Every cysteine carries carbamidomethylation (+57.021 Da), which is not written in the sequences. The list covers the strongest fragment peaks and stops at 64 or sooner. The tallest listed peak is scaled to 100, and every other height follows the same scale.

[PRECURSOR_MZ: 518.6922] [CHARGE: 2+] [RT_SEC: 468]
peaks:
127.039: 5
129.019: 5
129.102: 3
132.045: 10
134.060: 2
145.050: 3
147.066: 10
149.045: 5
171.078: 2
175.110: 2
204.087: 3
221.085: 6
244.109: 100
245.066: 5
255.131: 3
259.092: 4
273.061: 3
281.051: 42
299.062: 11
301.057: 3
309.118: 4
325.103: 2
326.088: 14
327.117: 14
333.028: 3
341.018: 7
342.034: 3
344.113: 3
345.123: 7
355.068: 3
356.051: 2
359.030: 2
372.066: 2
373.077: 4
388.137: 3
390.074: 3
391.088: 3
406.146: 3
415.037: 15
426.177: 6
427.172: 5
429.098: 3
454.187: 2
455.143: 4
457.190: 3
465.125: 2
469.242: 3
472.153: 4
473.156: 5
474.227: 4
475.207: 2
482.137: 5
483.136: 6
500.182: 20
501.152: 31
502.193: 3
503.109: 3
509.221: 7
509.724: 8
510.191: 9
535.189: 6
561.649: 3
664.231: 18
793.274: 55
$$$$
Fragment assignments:
- 244.109: b2
- 793.274: y6
- 664.231: y5
- 535.189: y4
- 259.092: y2-H2O
- 406.146: y3
- 502.193: b4
- 388.137: y3-H2O
Best match: GWEEEEEE
P(correct): 95%
Lower-ranked matches: none found
Modifications: none
Formula: C43H57N9O21
Calculated mass: 1035.3669 Da
Mass error: +2.8 ppm
Share of listed intensity explained: 36%
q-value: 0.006
Organism: Homo sapiens
Neutral mass: 1035.370 Da

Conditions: Sample: Homo sapiens. Sample details: strain: A375; material: melanoma cells; extract: MHC class I immunopeptides (mild acid elution); method: Orbitrap Astral, data dependent acquisition. No enzymatic digestion preceded the measurement of these peptides. Spectra were acquired by HCD fragmentation.